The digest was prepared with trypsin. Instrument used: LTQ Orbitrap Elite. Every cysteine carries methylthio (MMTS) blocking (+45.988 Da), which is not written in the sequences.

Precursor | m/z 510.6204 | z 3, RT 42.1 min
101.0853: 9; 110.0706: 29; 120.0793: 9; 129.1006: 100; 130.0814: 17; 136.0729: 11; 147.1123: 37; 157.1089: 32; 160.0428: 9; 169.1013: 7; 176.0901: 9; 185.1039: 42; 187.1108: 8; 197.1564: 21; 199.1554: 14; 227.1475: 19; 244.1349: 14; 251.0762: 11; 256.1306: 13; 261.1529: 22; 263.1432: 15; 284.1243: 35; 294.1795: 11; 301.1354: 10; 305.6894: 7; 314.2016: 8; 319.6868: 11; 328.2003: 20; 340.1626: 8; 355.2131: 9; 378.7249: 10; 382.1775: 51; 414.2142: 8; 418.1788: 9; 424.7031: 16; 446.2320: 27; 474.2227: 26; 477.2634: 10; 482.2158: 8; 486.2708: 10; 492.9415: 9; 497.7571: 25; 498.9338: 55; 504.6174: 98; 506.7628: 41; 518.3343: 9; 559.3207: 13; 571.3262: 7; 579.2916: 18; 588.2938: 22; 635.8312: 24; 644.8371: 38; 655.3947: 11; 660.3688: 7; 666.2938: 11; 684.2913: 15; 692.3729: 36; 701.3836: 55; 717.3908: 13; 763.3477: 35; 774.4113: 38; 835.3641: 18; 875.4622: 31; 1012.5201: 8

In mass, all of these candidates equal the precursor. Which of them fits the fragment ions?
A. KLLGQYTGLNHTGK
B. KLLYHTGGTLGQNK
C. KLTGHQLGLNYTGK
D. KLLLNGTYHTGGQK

Choice B, KLLYHTGGTLGQNK. Matches (b and y ions) = 6 for A, 20 for B, 4 for C and 6 for D.

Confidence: 0.99
Ions assigned:
prec-H2O 3+: 504.6174
y13 2+: 701.3836
y10 2+: 506.7628
y12 2+: 644.8371
y8: 774.4113
y1: 147.1123
b13 2+: 692.3729
y9: 875.4622
imm H: 110.0706
y4: 446.2320
y10-H2O 2+: 497.7571
y12-H2O 2+: 635.8312
y2: 261.1529
y11 2+: 588.2938
b5 2+: 328.2003
y11-H2O 2+: 579.2916
y5: 559.3207
y7: 717.3908
b5: 655.3947
b5-NH3 2+: 319.6868
b6 2+: 378.7249
b9 2+: 486.2708
b9-H2O 2+: 477.2634
b4: 518.3343
int LYH: 414.2142
y10: 1012.5201
b11 2+: 571.3262
y6: 660.3688